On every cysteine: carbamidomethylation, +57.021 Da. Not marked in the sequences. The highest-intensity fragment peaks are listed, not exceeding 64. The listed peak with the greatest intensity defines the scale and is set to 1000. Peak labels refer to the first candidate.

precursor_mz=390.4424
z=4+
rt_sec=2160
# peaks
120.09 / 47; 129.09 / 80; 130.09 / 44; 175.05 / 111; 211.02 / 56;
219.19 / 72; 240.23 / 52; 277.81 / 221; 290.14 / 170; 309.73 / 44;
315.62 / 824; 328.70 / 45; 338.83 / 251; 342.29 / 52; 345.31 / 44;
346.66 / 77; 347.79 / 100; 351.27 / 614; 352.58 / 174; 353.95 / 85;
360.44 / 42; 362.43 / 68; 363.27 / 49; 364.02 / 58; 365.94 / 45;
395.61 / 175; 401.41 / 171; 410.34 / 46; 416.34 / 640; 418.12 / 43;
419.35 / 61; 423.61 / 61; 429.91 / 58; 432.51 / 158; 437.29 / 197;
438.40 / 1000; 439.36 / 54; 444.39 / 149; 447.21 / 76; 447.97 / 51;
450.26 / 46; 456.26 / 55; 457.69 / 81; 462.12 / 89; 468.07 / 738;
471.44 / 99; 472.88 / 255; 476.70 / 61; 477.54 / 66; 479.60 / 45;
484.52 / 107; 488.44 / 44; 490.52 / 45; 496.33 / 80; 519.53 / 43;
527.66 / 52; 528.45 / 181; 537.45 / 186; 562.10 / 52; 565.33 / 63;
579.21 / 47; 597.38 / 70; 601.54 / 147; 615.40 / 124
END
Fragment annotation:
175.05	y1
290.14	y2
437.29	y3
565.33	y4
347.79	y5^2
416.34	y6^2
472.88	y7^2
315.62	y7^3
537.45	y8^2
601.54	y9^2
401.41	y9^3
444.39	y10^3
468.07	y11^3
615.40	b5
528.45	y8-H2O^2
120.09	imm. F
Call: (fo)-EAEKELHEKFDR (confidence 0.85); else none of these (confidence 0.15)
Modifications: formylation on the N-terminus
Chemical formula: C67H103N19O24
Calculated mass: 1557.7423 Da
Precursor error: -1.2 ppm
Explained intensity: 45%
Bonds covered: 11 of 11

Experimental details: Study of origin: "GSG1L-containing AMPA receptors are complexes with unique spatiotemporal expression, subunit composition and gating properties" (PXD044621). Sample from Rattus norvegicus. The study characterises AMPA receptor complexes containing the auxiliary subunit GSG1L in rat brain. GSG1L-containing complexes were affinity purified from solubilized brain membranes of wild-type rats with three anti-GSG1L antibodies, with GSG1L knockout brain as negative control, and co-purified proteins were quantified by LC-MS/MS. Sample details: material: brain membranes; extract: affinity purified protein complexes, in-gel tryptic digest. Peptides were generated by digestion with trypsin. Tandem mass spectra were obtained on LTQ Orbitrap Elite. Fragments were measured at unit resolution, so match them within 0.5 m/z.